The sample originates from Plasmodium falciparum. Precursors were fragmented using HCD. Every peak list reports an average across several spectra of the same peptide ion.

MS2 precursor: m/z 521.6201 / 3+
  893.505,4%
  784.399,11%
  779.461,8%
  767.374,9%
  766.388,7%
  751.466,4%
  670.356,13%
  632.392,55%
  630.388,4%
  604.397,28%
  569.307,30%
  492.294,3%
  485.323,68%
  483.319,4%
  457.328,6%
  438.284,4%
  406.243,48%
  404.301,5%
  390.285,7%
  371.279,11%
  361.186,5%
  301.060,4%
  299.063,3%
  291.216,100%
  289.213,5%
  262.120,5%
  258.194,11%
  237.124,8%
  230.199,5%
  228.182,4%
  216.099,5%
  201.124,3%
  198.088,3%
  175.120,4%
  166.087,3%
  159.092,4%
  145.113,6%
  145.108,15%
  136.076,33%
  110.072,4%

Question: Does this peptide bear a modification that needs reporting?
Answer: Yes. Present: an iTRAQ 4-plex tag on the N-terminus and an iTRAQ 4-plex tag on K10.

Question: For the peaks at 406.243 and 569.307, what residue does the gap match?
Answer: Observed difference: 163.064. Matching residue: tyrosine (Y). Residue mass: 163.063.

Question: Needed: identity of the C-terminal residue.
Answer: Lysine (K).

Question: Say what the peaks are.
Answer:
* 291.216 = y1 +K[iTRAQ4plex]
* 406.243 = y2 +D
* 569.307 = y3 +Y
* 670.356 = y4 +T
* 784.399 = y5 +N
* 258.194 = b1 +[iTRAQ4plex]-I
* 371.279 = b2 +L
* 485.323 = b3 +N
* 632.392 = b4 +F
* 779.461 = b5 +F
* 893.505 = b6 +N
* 766.388 = y5-H2O
* 767.374 = y5-NH3
* 230.199 = a1
* 457.328 = a3
* 604.397 = a4
* 751.466 = a5
* 198.088 = int. NT-H2O
* 216.099 = int. NT
* 262.120 = int. NF
* 136.076 = Y immonium
* 145.108 = cleaved tag

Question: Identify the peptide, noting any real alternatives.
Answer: [iTRAQ4plex]-ILNFFNTYDK[iTRAQ4plex] (almost certain, 99%)

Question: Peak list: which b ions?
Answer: b1, b2, b3, b4, b5 and b6.

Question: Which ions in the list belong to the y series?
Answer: y1, y2, y3, y4 and y5.